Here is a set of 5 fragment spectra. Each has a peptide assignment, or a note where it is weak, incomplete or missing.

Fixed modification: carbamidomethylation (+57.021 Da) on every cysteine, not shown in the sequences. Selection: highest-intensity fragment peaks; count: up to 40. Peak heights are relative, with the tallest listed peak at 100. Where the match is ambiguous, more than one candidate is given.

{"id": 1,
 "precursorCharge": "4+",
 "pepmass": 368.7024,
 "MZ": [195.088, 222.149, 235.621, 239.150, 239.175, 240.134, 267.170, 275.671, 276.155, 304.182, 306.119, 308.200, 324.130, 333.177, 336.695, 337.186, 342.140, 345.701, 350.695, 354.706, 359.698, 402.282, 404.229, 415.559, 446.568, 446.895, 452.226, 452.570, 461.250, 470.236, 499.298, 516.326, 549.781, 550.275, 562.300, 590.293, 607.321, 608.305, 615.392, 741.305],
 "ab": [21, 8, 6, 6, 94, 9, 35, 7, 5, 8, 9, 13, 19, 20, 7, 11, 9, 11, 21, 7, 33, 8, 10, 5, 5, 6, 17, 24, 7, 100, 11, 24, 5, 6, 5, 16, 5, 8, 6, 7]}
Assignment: VQKQEEDVNVRK
Posterior probability: 90%
Next best: none found
Neutral mass: 1470.780 Da
Explained peaks: 402.28 [y3]; 516.33 [y4]; 615.39 [y5]; 308.20 [y5^2+]; 415.56 [y10^3+]; 499.30 [y4-NH3]; 549.78 [y9-H2O^2+]; 550.28 [y9-NH3^2+]

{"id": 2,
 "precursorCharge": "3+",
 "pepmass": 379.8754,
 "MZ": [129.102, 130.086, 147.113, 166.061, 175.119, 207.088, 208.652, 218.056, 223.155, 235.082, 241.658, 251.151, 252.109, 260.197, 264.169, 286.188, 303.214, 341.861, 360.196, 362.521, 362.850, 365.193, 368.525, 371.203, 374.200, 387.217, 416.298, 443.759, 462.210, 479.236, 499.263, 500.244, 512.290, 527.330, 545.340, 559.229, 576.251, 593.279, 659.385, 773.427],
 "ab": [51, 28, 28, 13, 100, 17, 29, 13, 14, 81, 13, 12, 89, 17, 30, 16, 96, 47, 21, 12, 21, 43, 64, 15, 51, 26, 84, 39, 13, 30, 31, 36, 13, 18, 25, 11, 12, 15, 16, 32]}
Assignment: NHINNELKR
Posterior probability: 99%
Next best: none found
Neutral mass: 1136.604 Da
Explained peaks: 175.12 [y1]; 303.21 [y2]; 416.30 [y3]; 208.65 [y3^2+]; 545.34 [y4]; 659.39 [y5]; 773.43 [y6]; 387.22 [y6^2+]; 443.76 [y7^2+]; 512.29 [y8^2+]; 341.86 [y8^3+]; 252.11 [b2]; 365.19 [b3]; 479.24 [b4]; 593.28 [b5]; 286.19 [y2-NH3]; 527.33 [y4-H2O]; 264.17 [y4-H2O^2+]; 235.08 [b2-NH3]; 462.21 [b4-NH3]; 576.25 [b5-NH3]; 374.20 [p-NH3^3+]; 223.16 [internal HI-CO]; 251.15 [internal HI]

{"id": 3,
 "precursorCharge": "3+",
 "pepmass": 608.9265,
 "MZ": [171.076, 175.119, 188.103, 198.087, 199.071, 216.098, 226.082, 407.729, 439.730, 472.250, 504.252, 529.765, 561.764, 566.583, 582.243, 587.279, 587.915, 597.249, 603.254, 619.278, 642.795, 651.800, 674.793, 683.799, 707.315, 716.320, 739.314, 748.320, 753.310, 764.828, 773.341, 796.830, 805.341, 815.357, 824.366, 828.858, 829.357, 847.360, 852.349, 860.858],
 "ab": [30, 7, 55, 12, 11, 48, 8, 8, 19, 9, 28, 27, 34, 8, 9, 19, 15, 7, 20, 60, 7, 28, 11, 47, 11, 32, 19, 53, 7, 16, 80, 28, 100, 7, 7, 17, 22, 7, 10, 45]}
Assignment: NTNEEDDEVREAM[Oxidation]TR
Posterior probability: 99%
Next best: none found
Neutral mass: 1823.758 Da
Explained peaks: 175.12 [y1]; 439.73 [y7^2+]; 504.25 [y8^2+]; 561.76 [y9^2+]; 619.28 [y10^2+]; 683.80 [y11^2+]; 748.32 [y12^2+]; 805.34 [y13^2+]; 216.10 [b2]; 407.73 [y7-CH4SO^2+]; 472.25 [y8-CH4SO^2+]; 529.77 [y9-CH4SO^2+]; 587.28 [y10-CH4SO^2+]; 651.80 [y11-CH4SO^2+]; 674.79 [y11-H2O^2+]; 716.32 [y12-CH4SO^2+]; 739.31 [y12-H2O^2+]; 773.34 [y13-CH4SO^2+]; 796.83 [y13-NH3^2+]; 847.36 [y14-NH3^2+]; 198.09 [b2-H2O]; 199.07 [b2-NH3]; 188.10 [a2]; 603.25 [p-NH3^3+]

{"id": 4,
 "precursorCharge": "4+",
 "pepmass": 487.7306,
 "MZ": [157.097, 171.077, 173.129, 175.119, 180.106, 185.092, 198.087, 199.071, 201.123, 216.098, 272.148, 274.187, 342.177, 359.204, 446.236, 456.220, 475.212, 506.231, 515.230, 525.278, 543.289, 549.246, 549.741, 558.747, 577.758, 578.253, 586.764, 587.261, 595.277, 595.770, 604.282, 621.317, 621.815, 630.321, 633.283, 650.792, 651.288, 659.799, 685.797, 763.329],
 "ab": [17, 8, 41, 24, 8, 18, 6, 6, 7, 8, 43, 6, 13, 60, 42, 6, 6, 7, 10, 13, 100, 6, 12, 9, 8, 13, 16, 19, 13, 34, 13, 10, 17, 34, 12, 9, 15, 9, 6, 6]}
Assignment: QSLGHGQHGSGSGQSPSPSR
Posterior probability: 90%
Next best: none found
Neutral mass: 1946.893 Da
Explained peaks: 175.12 [y1]; 359.20 [y3]; 180.11 [y3^2+]; 446.24 [y4]; 543.29 [y5]; 272.15 [y5^2+]; 630.32 [y6]; 216.10 [b2]; 595.77 [b13^2+]; 659.80 [b14^2+]; 342.18 [y3-NH3]; 525.28 [y5-H2O]; 198.09 [b2-H2O]; 199.07 [b2-NH3]; 506.23 [b5-NH3]; 515.23 [b11-NH3^2+]; 558.75 [b12-NH3^2+]; 586.76 [b13-H2O^2+]; 587.26 [b13-NH3^2+]; 650.79 [b14-H2O^2+]; 651.29 [b14-NH3^2+]; 157.10 [internal SP-CO]; 173.13 [internal SL-CO]; 185.09 [internal SP]; 201.12 [internal SL]

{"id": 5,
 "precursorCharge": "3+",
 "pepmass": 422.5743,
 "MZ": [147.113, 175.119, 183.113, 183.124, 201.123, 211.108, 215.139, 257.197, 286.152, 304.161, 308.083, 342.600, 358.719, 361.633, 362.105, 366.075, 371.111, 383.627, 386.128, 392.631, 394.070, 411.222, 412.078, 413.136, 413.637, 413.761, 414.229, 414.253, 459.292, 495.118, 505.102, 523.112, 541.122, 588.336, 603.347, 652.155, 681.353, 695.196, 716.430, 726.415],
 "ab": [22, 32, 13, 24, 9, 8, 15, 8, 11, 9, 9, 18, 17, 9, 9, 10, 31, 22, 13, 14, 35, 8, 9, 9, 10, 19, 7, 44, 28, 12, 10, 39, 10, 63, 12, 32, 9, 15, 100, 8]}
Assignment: unassigned
Neutral mass: 1264.701 Da

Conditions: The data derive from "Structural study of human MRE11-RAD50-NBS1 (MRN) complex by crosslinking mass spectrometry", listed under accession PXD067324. The biological source of the sample is Homo sapiens. MRN (Expi293F) with 80 bp dsDNA, ATP and ATM crosslinked with BS3, SDS-PAGE, in-gel trypsin digestion, C18 StageTips; EASY-nLC 1200 55 cm C18 column, Orbitrap Exploris 480 DDA top10, stepped HCD; xiSEARCH crosslink search. Enzyme used for proteolysis: trypsin. The instrument was Orbitrap Exploris 480. Multiply charged fragments may be listed at their singly charged m/z, since the data were charge-deconvoluted.